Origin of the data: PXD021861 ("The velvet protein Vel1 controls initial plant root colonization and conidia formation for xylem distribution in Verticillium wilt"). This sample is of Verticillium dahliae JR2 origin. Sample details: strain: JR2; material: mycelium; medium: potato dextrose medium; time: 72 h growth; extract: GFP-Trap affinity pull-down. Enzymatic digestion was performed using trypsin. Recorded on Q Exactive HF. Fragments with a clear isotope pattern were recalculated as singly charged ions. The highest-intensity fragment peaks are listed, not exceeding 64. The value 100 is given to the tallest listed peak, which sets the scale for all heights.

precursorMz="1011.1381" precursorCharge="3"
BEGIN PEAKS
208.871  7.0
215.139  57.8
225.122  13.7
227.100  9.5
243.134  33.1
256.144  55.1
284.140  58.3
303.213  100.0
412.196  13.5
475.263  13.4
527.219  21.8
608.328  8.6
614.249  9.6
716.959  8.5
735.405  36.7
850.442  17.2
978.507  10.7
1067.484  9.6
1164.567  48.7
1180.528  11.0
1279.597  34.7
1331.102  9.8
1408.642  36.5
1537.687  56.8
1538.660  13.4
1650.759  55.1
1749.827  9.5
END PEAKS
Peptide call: ELEPWQDSPAEVIEEDWQDFLGDKR (99%)
PTMs: none
Calculated mass: 3030.3883 Da
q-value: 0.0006
Fragment ions:
m/z 303.213: y2
m/z 475.263: y4
m/z 735.405: y6
m/z 850.442: y7
m/z 978.507: y8
m/z 1164.567: y9
m/z 1279.597: y10
m/z 1408.642: y11
m/z 1537.687: y12
m/z 1650.759: y13
m/z 1749.827: y14
m/z 243.134: b2
m/z 1180.528: y20-NH3²⁺
m/z 225.122: b2-H2O
m/z 215.139: a2
m/z 227.100: EP internal
m/z 256.144: PW-CO internal
m/z 284.140: PW internal
m/z 412.196: PWQ internal
m/z 527.219: PWQD internal